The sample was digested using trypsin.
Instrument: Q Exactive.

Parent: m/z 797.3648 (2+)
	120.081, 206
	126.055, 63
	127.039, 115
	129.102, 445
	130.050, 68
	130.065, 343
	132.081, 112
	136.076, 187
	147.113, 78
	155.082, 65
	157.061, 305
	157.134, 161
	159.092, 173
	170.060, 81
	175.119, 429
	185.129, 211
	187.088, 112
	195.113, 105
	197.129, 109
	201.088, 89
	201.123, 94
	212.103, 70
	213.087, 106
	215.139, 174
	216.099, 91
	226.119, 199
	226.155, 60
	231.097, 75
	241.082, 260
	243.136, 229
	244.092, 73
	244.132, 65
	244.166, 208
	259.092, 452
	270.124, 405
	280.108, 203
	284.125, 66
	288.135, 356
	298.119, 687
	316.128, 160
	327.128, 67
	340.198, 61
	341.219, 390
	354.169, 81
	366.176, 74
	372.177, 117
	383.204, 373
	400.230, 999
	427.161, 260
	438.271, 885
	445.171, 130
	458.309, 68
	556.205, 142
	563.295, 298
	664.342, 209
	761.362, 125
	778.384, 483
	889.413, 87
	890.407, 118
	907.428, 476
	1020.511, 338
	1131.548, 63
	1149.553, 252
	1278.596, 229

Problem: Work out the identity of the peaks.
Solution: y1 +R (175.119) | y3 +PQ (400.230) | y4 +Y (563.295) | y5 +T (664.342) | y6 +N (778.384) | y7 +E (907.428) | y8 +L (1020.511) | y9 +E (1149.553) | y10 +E (1278.596) | b2 +EW (316.128) | b3 +E (445.171) | y3-17 (383.204) | y6-17 (761.362) | y7-18 (889.413) | y7-17 (890.407) | y9-18 (1131.548) | b2-18 (298.119) | b3-18 (427.161) | b4-18 (556.205) | a2 (288.135) | int. EL-28 (215.139) | int. NT (216.099) | int. PQ (226.119) | int. EE-28 (231.097) | int. EE-18 (241.082) | int. EL (243.136) | int. EN (244.092) | int. EE (259.092) | int. EEL-18 (354.169) | int. EEL (372.177) | imm(Y) (136.076) | imm(W) (159.092)

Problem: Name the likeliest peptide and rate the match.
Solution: EWEELENTYPQR
Probability: 99%
Also possible: nothing close

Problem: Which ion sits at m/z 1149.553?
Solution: At m/z 1149.553 the ion is y9, which denotes the last 9 residues (ELENTYPQR), charge 1+.

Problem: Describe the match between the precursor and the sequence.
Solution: Calculation gives m/z 797.3626, hence an error of +2.7 ppm.

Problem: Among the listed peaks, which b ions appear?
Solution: b2 and b3.

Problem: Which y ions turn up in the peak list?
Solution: y1, y3, y4, y5, y6, y7, y8, y9 and y10.